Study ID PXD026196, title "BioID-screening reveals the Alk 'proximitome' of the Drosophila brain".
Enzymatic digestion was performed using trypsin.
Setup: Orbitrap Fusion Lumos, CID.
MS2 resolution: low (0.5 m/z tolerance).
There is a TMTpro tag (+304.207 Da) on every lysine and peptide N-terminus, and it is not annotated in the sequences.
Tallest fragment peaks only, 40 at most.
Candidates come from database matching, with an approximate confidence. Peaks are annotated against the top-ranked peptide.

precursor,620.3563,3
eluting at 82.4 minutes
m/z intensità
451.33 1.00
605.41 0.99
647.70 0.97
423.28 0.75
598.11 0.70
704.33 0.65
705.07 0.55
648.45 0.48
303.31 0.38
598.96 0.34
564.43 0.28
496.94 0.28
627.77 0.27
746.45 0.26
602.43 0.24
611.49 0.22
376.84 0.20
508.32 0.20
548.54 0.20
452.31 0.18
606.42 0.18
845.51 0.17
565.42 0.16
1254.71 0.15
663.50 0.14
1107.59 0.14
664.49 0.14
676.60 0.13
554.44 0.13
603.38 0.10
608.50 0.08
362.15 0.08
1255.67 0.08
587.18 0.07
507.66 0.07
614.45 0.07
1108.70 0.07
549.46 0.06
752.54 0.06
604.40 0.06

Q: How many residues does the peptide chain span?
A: Residues: 11.

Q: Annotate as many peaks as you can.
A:
451.33,y1
508.32,y2
605.41,y3
303.31,y3^2
752.54,y4
376.84,y4^2
507.66,y6^2
746.45,b4
845.51,b5
423.28,b5^2
496.94,b6^2
1107.59,b7
554.44,b7^2
1254.71,b8
627.77,b8^2
676.60,b9^2
705.07,b10^2
614.45,p-H2O^3
452.31,y1+i
606.42,y3+i
1108.70,b7+i
1255.67,b8+i

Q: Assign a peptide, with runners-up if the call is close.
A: ENVVVFDFPGK
How sure: 0.99
Competing matches: none in contention

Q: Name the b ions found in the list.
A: b4, b5, b6, b7, b8, b9 and b10.

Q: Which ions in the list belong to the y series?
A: y1, y2, y3, y4 and y6.

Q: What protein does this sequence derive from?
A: DNA topoisomerase 1 (Top1, P30189), residues 744 to 754; it is shared, with other genes numbering 1.